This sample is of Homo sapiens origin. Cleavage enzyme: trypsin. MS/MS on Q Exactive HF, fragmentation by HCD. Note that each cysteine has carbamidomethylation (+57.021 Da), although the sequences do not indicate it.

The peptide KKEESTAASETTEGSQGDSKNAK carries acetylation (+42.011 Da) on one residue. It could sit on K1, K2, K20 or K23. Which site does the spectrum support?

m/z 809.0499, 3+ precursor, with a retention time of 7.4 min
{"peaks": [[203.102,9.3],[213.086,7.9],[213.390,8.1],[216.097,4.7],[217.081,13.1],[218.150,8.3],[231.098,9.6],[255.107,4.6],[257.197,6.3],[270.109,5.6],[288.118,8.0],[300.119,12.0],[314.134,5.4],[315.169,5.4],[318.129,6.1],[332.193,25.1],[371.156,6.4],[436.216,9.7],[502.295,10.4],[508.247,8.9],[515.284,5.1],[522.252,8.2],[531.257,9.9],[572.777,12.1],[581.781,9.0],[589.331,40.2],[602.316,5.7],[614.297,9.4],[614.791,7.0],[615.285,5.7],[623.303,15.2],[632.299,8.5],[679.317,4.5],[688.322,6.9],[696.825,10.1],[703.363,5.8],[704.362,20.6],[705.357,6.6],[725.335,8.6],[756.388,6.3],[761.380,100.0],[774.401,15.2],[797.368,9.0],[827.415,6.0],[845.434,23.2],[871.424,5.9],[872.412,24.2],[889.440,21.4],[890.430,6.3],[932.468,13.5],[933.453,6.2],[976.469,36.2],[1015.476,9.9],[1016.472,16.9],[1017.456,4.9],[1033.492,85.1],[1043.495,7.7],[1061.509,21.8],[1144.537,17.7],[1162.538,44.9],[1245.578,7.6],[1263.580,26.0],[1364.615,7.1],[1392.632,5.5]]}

K20, not K23, is consistent with y2 at 218.150 and y3 at 332.193. y5 at 589.331, y7 at 761.380 and y10 at 1033.492 can be matched with the modification on K20, but not with it on K2. Ion evidence (y5 at 589.331, y7 at 761.380 and y10 at 1033.492) fits K20, not K1. The residue carrying it is K20: KKEESTAASETTEGSQGDSK[+42.0106]NAK.

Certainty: confident, 99%
Assigned peaks:
internal-TT	203.10
internal-ET-18	213.09
internal-SQ	216.10
internal-ES	217.08
y2	218.15
internal-ET	231.10
b2	257.20
internal-ASE-18	270.11
internal-ASE	288.12
internal-EST-18	300.12
y3-17	315.17
internal-EST	318.13
y3	332.19
y8-18^2+	436.22
y4	502.30
y10-18^2+	508.25
b4	515.28
b10-18^2+	522.25
b10^2+	531.26
b11-18^2+	572.78
b11^2+	581.78
y5	589.33
b5	602.32
b12-18^2+	623.30
b12^2+	632.30
b13-17^2+	688.32
b13^2+	696.83
b6	703.36
y6	704.36
b14^2+	725.34
b7-18	756.39
y7	761.38
b7	774.40
b8-18	827.42
b8	845.43
y8-18	871.42
y8-17	872.41
y8	889.44
b9	932.47
y9	976.47
y10-18	1015.48
y10-17	1016.47
y10	1033.49
b10-18	1043.50
b10	1061.51
b11-18	1144.54
b12-18	1245.58
y12	1263.58
y13	1364.62
b13	1392.63